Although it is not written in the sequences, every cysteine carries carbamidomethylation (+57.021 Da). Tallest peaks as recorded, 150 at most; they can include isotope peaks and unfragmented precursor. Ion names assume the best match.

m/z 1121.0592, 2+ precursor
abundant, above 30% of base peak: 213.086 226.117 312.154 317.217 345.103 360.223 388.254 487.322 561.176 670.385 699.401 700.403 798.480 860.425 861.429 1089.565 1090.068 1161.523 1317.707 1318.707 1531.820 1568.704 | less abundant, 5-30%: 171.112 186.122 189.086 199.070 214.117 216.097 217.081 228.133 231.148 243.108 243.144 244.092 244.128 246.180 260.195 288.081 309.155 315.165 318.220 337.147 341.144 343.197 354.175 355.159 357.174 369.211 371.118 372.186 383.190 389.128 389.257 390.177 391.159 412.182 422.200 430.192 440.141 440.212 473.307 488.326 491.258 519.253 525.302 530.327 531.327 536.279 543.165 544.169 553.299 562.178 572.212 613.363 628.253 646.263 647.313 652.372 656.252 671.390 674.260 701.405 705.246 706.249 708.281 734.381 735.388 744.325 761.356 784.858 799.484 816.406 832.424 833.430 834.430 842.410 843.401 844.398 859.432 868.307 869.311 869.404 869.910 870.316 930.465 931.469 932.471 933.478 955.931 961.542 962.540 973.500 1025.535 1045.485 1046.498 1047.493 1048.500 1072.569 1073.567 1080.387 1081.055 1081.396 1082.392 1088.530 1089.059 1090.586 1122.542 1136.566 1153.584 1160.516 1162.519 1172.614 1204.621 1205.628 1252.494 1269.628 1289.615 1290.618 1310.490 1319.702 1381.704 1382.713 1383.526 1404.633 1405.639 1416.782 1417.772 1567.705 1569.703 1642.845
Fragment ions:
| m/z | ion |
|---|---|
| 670.385 | y7-CH4SO |
| 1317.707 | y12-CH4SO |
| 860.425 | b7 |
| 1318.707 | y12-CH4SO 13C |
| 861.429 | b7 13C |
| 798.480 | y8-CH4SO |
| 226.117 | b2-NH3 |
| 360.223 | y3 |
| 734.381 | y7 |
| 1205.628 | y11-CH4SO 13C |
| 1088.530 | b9 |
| 246.180 | y2 |
| 1204.621 | y11-CH4SO |
| 843.401 | b7-NH3 |
| 671.390 | y7-CH4SO 13C |
| 530.327 | y5 |
| 354.175 | b3-H2O |
| 519.253 | b4 |
| 744.325 | b6-NH3 |
| 961.542 | y9-CH4SO |
| 1381.704 | y12 |
| 372.186 | b3 |
| 962.540 | y9-CH4SO 13C |
| 799.484 | y8-CH4SO 13C |
| 844.398 | b7-NH3 13C |
| 647.313 | b5 |
| 973.500 | b8 |
| 1416.782 | y13-CH4SO |
| 491.258 | a4 |
| 832.424 | a7 |
| 1025.535 | y9 |
| 761.356 | b6 |
| 833.430 | a7 13C |
| 834.430 | a7 13C2 |
| 243.144 | b2 |
| 1319.702 | y12-CH4SO 13C2 |
| 735.388 | y7 13C |
| 1089.059 | precursor-CH4SO++ |
| 355.159 | b3-NH3 |
| 613.363 | y6-CH4SO |
| 842.410 | b7-H2O |
| 1136.566 | y10-NH3 |
| 1382.713 | y12 13C |
| 473.307 | y4 |
| 343.197 | y3-NH3 |
| 1153.584 | y10 |
| 531.327 | y5 13C |
Peptide matches:
1) KNEFQNVLDQYKGM(ox)GLNVK (0.99)
Modifications: oxidation on M14
Mass error: -9.9 ppm
Bonds covered: 14 of 18
Protein: GMP synthase [glutamine-hydrolyzing] (guaA, A5FHB4)
Measured neutral mass: 2240.104 Da
Residues the ladder does not order: K1-N2, Y11-K12, G13-M14, V18-K19
Likely also present: DTDGDGIYDKDDACPDVAGLK, charge 2, m/z 1120.48; its peaks: b2 217.081, y2 260.195, y3 317.217, y4 388.254, b4 389.128, y5 487.322, b6 561.176, b7 674.260, y7 699.401, y8 859.432, y9 930.465, y10 1045.485, y11 1160.516, b12 1310.490

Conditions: Derived from Flavobacterium johnsoniae UW101. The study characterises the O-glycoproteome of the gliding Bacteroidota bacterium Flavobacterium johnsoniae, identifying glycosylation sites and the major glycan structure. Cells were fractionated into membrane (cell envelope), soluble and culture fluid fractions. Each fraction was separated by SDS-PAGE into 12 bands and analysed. Proteolysis was carried out with trypsin. Instrument | Orbitrap Fusion Lumos.